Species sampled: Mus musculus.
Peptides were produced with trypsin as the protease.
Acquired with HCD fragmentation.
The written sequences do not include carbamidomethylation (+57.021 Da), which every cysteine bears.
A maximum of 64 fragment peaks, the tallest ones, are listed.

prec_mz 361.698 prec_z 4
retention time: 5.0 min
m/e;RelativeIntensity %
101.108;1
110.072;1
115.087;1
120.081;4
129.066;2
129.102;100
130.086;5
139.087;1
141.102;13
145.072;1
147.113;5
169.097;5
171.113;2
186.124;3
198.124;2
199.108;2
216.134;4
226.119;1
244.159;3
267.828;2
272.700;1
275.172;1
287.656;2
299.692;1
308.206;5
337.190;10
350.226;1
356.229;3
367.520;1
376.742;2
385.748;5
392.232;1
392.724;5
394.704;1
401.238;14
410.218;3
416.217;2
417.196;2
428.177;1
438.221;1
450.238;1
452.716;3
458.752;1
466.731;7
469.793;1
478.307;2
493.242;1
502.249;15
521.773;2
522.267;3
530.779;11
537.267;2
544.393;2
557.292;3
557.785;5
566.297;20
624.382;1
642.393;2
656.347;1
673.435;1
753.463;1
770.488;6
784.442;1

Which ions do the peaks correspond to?
147.113 → y1 +K
308.206 → y5^2+
401.238 → y7^2+ +GE
267.828 → y7^3+
458.752 → y8^2+ +D
530.779 → y10^2+ +GS
566.297 → y11^2+ +A
410.218 → y12^3+ +P
216.134 → b2 +SK
493.242 → b10^2+
129.102 → y1-18
130.086 → y1-17
299.692 → y5-17^2+
784.442 → y7-17
392.232 → y7-18^2+
392.724 → y7-17^2+
450.238 → y8-17^2+
521.773 → y10-18^2+
522.267 → y10-17^2+
557.292 → y11-18^2+
557.785 → y11-17^2+
198.124 → b2-18
199.108 → b2-17
226.119 → PAG internal
428.177 → PAGSD internal
101.108 → immonium K

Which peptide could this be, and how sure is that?
1) SKPAGSDGERRGVK, 99%